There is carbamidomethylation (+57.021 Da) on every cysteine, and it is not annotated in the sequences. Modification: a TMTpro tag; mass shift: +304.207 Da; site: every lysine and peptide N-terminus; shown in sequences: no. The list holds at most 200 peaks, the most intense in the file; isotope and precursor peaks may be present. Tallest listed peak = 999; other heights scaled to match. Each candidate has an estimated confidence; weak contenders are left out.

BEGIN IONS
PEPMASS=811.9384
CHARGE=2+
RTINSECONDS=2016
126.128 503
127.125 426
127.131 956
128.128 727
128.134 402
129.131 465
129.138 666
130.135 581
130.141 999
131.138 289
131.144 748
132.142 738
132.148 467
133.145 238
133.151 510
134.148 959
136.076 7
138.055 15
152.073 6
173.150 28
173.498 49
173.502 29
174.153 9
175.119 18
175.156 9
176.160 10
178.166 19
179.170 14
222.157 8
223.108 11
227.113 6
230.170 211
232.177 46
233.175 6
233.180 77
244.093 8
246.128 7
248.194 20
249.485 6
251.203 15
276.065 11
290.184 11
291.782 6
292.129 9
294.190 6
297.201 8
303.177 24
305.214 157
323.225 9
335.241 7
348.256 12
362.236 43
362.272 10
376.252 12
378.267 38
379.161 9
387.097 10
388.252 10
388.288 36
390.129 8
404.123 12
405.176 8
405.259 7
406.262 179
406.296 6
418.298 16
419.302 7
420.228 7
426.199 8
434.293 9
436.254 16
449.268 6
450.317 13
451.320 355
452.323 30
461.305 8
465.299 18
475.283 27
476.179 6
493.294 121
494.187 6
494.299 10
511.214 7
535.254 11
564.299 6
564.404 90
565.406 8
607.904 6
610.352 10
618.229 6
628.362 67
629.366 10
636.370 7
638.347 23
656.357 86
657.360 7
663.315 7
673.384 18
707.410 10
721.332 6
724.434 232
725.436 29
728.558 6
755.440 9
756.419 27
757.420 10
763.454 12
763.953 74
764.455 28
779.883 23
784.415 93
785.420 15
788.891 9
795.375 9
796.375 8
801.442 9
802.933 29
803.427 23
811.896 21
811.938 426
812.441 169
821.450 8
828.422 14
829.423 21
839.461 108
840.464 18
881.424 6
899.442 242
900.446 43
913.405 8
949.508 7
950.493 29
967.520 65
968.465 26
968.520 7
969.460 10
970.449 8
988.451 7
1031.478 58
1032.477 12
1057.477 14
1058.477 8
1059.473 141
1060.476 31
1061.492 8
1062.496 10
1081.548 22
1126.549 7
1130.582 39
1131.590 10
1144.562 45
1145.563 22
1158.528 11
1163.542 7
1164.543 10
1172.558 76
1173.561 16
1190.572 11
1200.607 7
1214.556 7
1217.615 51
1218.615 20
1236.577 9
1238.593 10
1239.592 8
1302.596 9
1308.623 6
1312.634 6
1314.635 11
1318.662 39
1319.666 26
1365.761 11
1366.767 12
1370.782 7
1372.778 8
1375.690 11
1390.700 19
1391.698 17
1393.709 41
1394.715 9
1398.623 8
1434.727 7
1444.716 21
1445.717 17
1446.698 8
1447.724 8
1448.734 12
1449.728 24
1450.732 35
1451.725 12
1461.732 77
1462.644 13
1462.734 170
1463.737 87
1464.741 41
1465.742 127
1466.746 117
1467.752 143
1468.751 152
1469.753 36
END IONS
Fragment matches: 451.320 (y1) | 564.404 (y2) | 724.434 (y3) | 839.461 (y4) | 967.520 (y5) | 1130.582 (y6) | 1217.615 (y7) | 406.262 (b1) | 493.294 (b2) | 656.357 (b3) | 784.415 (b4) | 899.442 (b5) | 1059.473 (b6) | 1172.558 (b7) | 434.293 (y1-NH3) | 707.410 (y3-NH3) | 821.450 (y4-H2O) | 949.508 (y5-H2O) | 950.493 (y5-NH3) | 475.283 (b2-H2O) | 638.347 (b3-H2O) | 881.424 (b5-H2O) | 378.267 (a1) | 465.299 (a2) | 628.362 (a3) | 756.419 (a4) | 1031.478 (a6) | 1144.562 (a7) | 802.933 (precursor-H2O^2) | 811.938 (precursor^2) | 244.093 (internal QD) | 276.065 (internal DC) | 292.129 (internal YQ) | 379.161 (internal SYQ) | 404.123 (internal QDC) | 494.187 (internal SYQD) | 136.076 (imm(Y)) | 305.214 (whole tag) | 126.128 (tag reporter) | 127.125 (tag reporter) | 127.131 (tag reporter) | 128.128 (tag reporter) | 128.134 (tag reporter) | 129.131 (tag reporter) | 129.138 (tag reporter) | 130.135 (tag reporter) | 130.141 (tag reporter) | 131.138 (tag reporter) | 131.144 (tag reporter) | 132.142 (tag reporter) | 132.148 (tag reporter) | 133.145 (tag reporter) | 133.151 (tag reporter) | 134.148 (tag reporter) | 452.323 (y1+i) | 494.299 (b2+i) | 565.406 (y2+i) | 629.366 (a3+i) | 657.360 (b3+i) | 725.436 (y3+i) | 757.420 (a4+i) | 785.420 (b4+i) | 803.427 (precursor-H2O^2+i) | 812.441 (precursor^2+i) | 840.464 (y4+i) | 900.446 (b5+i) | 968.520 (y5+i) | 1032.477 (a6+i) | 1060.476 (b6+i) | 1131.590 (y6+i) | 1145.563 (a7+i) | 1173.561 (b7+i) | 1218.615 (y7+i)
Peptide matches:
#1 TSYQDCIK | very strong
PTMs: only the fixed ones | Chemical formula: C58[13C]14H117N13[15N]4O22S | Share of listed intensity explained: 82% | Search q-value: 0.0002

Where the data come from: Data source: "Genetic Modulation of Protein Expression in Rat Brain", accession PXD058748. The sample was obtained from Rattus norvegicus. Experimental condition: material: whole brain. Digestion was done with trypsin. Acquisition: HCD on Orbitrap Fusion.